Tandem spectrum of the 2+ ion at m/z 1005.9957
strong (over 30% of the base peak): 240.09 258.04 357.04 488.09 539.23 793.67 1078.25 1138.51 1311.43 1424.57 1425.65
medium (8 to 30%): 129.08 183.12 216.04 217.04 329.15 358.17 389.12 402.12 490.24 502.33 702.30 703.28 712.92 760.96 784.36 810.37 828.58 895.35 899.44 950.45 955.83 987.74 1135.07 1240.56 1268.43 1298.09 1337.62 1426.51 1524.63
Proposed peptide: [Acetyl]-ASGVMVSDDVIKVFNEMK (confidence 90%)
Elemental formula: C87H143N21O29S2
Calculated mass: 2009.9802 Da
Precursor mass error: -1.7 ppm
Matched intensity: 46%
Backbone bonds with an ion: 6 of 17
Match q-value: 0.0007
Residues the ladder does not order: A1-G3, D8-I11, K12-K18
Peak identities: y1-H2O = 129.08, b3-H2O = 240.09, b3 = 258.04, a4 = 329.15, b4 = 357.04, b4 M+1 = 358.17, y3-H2O = 389.12, b5 = 488.09, y12 2+ = 712.92, y7 = 895.35, y11 = 1337.62, y12 = 1424.57, y12 M+1 = 1425.65

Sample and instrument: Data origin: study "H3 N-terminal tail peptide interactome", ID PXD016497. Biological source: Xenopus laevis. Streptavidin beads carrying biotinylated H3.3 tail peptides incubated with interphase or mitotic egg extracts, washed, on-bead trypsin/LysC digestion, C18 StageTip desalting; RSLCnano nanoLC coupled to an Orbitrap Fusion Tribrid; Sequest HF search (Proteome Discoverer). Sample conditions: material: egg extract; extract: biotinylated H3.3 N-terminal tail peptide pull-down, streptavidin beads. Digested with trypsin. Ion dissociation was performed by HCD. The fragment scans are low resolution (about ±0.5 m/z).